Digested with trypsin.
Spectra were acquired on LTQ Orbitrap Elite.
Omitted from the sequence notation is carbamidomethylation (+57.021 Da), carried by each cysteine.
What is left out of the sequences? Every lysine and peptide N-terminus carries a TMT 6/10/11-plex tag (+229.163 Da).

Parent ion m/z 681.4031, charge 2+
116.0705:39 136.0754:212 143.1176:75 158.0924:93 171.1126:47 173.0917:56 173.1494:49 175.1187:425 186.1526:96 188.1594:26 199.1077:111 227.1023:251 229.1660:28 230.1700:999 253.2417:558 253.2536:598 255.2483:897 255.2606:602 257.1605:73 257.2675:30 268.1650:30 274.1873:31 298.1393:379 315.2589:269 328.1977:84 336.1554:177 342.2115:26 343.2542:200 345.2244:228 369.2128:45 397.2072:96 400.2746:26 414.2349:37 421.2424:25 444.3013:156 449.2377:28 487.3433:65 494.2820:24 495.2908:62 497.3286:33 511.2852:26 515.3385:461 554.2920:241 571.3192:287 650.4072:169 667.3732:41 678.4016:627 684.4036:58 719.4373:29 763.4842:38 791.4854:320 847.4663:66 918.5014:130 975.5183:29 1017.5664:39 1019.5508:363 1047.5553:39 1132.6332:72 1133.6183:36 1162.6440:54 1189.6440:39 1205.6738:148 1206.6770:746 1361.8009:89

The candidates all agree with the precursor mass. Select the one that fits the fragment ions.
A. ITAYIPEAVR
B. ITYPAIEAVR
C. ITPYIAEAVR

Select A (ITAYIPEAVR).

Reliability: very high, 99%
Assignments: [(175.12, "y(1)"), (274.19, "y(2)"), (345.22, "y(3)"), (571.32, "y(5)"), (684.40, "y(6)"), (847.47, "y(7)"), (918.50, "y(8)"), (1019.55, "y(9)"), (343.25, "b(1)"), (444.30, "b(2)"), (515.34, "b(3)"), (678.40, "b(4)"), (791.49, "b(5)"), (158.09, "y(1)-NH3"), (257.16, "y(2)-NH3"), (328.20, "y(3)-NH3"), (554.29, "y(5)-NH3"), (667.37, "y(6)-NH3"), (497.33, "b(3)-H2O"), (315.26, "a(1)"), (487.34, "a(3)"), (650.41, "a(4)"), (1361.80, "prec"), (298.14, "internal-PEA"), (336.16, "internal-TAY"), (397.21, "internal-PEAV"), (449.24, "internal-TAYI"), (136.08, "immonium Y"), (230.17, "tag ion")]